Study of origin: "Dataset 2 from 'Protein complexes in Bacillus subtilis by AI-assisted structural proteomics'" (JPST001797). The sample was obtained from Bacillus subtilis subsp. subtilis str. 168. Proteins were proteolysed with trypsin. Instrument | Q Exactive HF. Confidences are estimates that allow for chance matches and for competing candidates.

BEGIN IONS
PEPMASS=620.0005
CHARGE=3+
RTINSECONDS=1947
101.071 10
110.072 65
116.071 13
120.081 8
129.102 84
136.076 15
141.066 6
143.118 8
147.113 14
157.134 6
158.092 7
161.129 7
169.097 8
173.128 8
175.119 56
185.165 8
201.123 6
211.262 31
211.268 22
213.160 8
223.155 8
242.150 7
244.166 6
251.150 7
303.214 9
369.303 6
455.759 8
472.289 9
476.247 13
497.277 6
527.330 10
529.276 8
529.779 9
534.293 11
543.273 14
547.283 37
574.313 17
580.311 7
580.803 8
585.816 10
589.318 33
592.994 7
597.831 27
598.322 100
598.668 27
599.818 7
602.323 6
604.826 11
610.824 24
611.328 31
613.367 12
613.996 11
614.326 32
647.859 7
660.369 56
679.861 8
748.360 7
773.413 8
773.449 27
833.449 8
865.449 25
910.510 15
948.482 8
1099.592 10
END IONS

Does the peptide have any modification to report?
Yes. The peptide carries the following: oxidation on M8.

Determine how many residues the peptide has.
It has 18 residues.

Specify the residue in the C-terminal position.
Arginine, i.e. R.

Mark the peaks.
[(175.12, "y1"), (476.25, "y4"), (547.28, "y5"), (660.37, "y6"), (773.45, "y7"), (910.51, "y8"), (455.76, "y8++"), (679.86, "y12++"), (865.45, "y17++"), (613.37, "b7"), (948.48, "b10"), (543.27, "b11++"), (599.82, "b12++"), (158.09, "y1-NH3"), (529.28, "y5-H2O"), (497.28, "y9-H2O++"), (647.86, "y12-CH4SO++"), (833.45, "y17-CH4SO++"), (169.10, "b2-NH3"), (598.67, "precursor-CH4SO+++"), (614.00, "precursor-H2O+++"), (614.33, "precursor-NH3+++"), (110.07, "H immonium")]

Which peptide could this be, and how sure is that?
- KGGASVLM[Oxidation]STHILATAER (confidence 99%)

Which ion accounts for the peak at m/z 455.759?
m/z 455.759 is due to y8++, that is, the last 8 residues (HILATAER), charge 2+.

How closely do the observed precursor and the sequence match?
Referenced to the computed m/z of 619.9999, the error is +1.0 ppm.

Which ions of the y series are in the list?
y1, y4, y5, y6, y7, y8, y12 and y17.